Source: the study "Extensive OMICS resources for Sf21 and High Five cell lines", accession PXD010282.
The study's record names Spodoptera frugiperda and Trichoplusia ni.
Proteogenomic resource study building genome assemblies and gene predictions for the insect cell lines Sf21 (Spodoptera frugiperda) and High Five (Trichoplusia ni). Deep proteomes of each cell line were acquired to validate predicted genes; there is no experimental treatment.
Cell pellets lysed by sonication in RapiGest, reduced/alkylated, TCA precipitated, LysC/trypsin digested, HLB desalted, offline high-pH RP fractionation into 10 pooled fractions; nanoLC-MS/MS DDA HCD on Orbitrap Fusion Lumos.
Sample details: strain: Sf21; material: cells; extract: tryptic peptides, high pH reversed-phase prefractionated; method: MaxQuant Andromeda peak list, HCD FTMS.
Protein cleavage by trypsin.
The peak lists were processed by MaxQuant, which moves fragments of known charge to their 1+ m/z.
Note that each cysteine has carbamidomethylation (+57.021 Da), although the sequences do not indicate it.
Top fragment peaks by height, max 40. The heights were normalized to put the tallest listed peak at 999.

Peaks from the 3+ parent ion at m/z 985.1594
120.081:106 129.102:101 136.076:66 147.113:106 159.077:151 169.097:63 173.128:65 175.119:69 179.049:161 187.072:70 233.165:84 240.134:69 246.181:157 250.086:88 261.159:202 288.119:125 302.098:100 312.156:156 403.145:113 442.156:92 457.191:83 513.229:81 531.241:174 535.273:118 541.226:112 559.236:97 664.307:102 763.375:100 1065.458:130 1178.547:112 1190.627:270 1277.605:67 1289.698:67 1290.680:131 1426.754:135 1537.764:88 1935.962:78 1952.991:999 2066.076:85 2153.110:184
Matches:
1. TGEDGVEISIPAASAEHVTEALLQSSDVK [90%]
Share of listed intensity explained: 65% | Termini: one end was not made by the enzyme
Ion assignments: 147.113 = y1; 246.181 = y2; 535.273 = y5; 1190.627 = y11; 1289.698 = y12; 1426.754 = y13; 1952.991 = y19; 2066.076 = y20; 2153.110 = y21; 159.077 = b2; 288.119 = b3; 403.145 = b4; 559.236 = b6; 129.102 = y1-H2O; 1935.962 = y19-NH3; 442.156 = b5-H2O; 541.226 = b6-H2O; 531.241 = a6; 169.097 = int(PA); 187.072 = int(GE); 240.134 = int(PAA); 302.098 = int(GED)